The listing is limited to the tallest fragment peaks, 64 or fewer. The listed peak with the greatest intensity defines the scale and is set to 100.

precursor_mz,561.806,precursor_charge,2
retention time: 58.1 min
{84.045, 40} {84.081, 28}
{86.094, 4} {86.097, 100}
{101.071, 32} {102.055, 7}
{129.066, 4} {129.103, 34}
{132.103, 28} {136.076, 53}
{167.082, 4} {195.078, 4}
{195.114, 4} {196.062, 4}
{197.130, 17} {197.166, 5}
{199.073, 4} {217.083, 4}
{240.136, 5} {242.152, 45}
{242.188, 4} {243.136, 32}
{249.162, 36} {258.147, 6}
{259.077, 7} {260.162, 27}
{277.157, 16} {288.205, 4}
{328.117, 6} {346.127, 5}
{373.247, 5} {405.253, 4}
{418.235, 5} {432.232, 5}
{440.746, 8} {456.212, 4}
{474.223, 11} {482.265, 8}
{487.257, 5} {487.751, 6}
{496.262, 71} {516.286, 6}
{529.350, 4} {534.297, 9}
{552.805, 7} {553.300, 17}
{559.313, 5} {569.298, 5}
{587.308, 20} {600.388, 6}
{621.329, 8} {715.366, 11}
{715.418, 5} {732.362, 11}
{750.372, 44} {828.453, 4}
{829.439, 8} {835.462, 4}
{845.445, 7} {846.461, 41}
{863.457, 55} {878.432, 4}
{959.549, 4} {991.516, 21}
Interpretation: YLKESEIQL (very strong)
Mods: none
Chemical formula: C51H83N11O17
Calculated monoisotopic mass: 1121.5968 Da
Matched intensity: 83%
Protein match: Spindle and centriole-associated protein 1 (SPICE1, Q8N0Z3)
Species: Homo sapiens
Neutral mass: 1121.597 Da
Order not shown by the fragments: none
Assigned peaks: L/I immonium at 86.097, b8^2 at 496.262, b7 at 863.457, Y immonium at 136.076, y2-H2O at 242.152, b6 at 750.372, y7 at 846.461, E-H2O immonium at 84.045, a2 at 249.162, y2-NH3 at 243.136, Q immonium at 101.071, K-NH3 immonium at 84.081, y1 at 132.103, y2 at 260.162, b8 at 991.516, parent-NH3^2 at 553.300, b2 at 277.157, b6-H2O at 732.362, int. KESE at 474.223, b4 at 534.297, y7-NH3 at 829.439, b5 at 621.329, E immonium at 102.055, parent-H2O^2 at 552.805, b7-H2O at 845.445, b8-NH3^2 at 487.751, int. KE at 258.147, b4-H2O at 516.286, int. ESE-H2O at 328.117, int. KE-H2O at 240.136, y3 at 373.247, b8-H2O^2 at 487.257, b7^2 at 432.232, int. ESE at 346.127, a7 at 835.462, int. ES at 217.083, b3 at 405.253, y7-H2O at 828.453, int. LK at 242.188, y8 at 959.549, int. ES-H2O at 199.073

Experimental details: The analysed material came from Homo sapiens. Recorded for this sample: run type: fraction series; strain: SK-N-MC expressing HLA-A*02:01; material: cells; health: Ewing sarcoma; treatment: interferon gamma; dose: 100 IU/mL; time: 24 h; extract: HLA class I peptides (bb7.2 immunoprecipitation); fraction: 10. Undigested sample; no protease applied. How were the spectra acquired? On Orbitrap Fusion, using HCD.